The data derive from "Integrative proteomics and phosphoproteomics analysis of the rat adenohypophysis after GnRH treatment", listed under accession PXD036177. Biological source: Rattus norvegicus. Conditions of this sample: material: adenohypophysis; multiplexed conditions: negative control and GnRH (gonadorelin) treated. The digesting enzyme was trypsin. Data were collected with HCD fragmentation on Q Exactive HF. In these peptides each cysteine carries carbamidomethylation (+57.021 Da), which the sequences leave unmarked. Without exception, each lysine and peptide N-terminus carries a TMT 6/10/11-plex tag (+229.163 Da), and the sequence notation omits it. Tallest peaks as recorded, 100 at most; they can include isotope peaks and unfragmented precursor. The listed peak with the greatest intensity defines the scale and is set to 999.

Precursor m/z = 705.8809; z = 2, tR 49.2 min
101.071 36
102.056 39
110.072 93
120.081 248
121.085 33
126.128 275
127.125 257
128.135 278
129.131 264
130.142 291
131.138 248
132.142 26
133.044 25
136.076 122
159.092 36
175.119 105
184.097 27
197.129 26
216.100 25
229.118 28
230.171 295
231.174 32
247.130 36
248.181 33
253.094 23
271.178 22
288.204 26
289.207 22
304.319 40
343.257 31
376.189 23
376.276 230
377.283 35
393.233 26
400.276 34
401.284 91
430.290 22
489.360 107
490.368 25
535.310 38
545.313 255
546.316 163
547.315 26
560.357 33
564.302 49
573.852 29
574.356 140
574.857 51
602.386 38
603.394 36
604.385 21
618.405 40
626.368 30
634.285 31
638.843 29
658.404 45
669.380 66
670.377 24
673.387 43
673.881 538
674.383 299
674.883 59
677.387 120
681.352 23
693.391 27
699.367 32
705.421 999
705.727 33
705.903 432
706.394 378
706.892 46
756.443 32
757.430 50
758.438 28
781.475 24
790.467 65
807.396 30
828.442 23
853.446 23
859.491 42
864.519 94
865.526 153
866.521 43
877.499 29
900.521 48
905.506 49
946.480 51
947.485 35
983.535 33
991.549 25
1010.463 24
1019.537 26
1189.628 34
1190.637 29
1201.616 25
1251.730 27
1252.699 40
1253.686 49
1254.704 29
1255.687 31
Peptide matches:
1) EM[+15.9949]FLEDILR | 0.90
Modified residues: oxidation on M2
Molecular formula: C60[13C]4H104N13[15N]O19S
Calculated monoisotopic mass: 1409.7427 Da
Precursor mass error: +3.2 ppm
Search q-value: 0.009
Organism: Rattus norvegicus
Precursor neutral mass: 1409.747 Da
Fragment annotation:
  175.119 y1
  288.204 y2
  401.284 y3
  905.506 y7
  1010.463 b6
  271.178 y2-NH3
  673.881 prec-CH4SO²⁺
  102.056 E immonium
  120.081 F immonium
  230.171 cleaved tag
  126.128 tag reporter
  127.125 tag reporter
  128.135 tag reporter
  129.131 tag reporter
  130.142 tag reporter
  131.138 tag reporter
  121.085 F immonium isotope
  132.142 tag reporter isotope
  231.174 cleaved tag isotope
  674.383 prec-CH4SO²⁺ isotope
  674.883 prec-CH4SO²⁺ 2nd isotope